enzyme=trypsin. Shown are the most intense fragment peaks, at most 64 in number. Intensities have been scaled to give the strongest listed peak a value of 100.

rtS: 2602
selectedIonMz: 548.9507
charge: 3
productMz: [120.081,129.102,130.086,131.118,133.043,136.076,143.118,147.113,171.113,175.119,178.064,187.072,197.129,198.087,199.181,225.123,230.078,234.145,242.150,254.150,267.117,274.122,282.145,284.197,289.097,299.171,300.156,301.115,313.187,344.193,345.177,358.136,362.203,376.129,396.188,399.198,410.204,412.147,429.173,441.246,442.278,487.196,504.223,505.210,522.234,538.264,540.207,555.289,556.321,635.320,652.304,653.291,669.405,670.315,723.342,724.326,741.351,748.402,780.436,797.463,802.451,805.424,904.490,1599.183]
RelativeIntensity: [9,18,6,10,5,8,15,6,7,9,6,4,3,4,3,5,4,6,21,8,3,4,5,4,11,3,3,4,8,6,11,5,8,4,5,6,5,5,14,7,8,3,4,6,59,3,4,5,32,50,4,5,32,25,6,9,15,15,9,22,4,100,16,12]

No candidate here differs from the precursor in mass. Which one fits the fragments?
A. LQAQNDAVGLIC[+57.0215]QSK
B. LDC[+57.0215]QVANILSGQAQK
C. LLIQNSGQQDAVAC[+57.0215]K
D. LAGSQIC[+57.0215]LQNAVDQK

LQAQNDAVGLIC[+57.0215]QSK, candidate A.

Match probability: 0.99
Fragment ions: 805.424 [y7]; 522.234 [y4]; 635.320 [y5]; 670.315 [b6]; 242.150 [b2]; 129.102 [y1-H2O]; 904.490 [y8]; 741.351 [b7]; 143.118 [internal AV-CO]; 748.402 [y6]; 429.173 [internal AQND]; 289.097 [internal C[+57.0215]Q]; 345.177 [y3-NH3]; 724.326 [b7-NH3]; 313.187 [b3]; 362.203 [y3]; 441.246 [b4]; 171.113 [internal AV]; 344.193 [y3-H2O]; 234.145 [y2]; 147.113 [y1]; 130.086 [y1-NH3]; 505.210 [y4-NH3]; 723.342 [b7-H2O]; 653.291 [b6-NH3]; 555.289 [b5]; 358.136 [internal QND]; 225.123 [b2-NH3]; 133.043 [Imm-C(cam)]; 376.129 [internal C[+57.0215]QS]; 230.078 [internal ND]; 301.115 [internal NDA]; 504.223 [y4-H2O]; 274.122 [internal IC[+57.0215]]; 284.197 [internal GLI]; 652.304 [b6-H2O]; 538.264 [b5-NH3]
Probably mixed in: EGIQINGPLR, charge 2, m/z 548.81; its peaks: 175.119 [y1]; 187.072 [b2]; 300.156 [b3]; 442.278 [y4]; 556.321 [y5]; 669.405 [y6]; 797.463 [y7]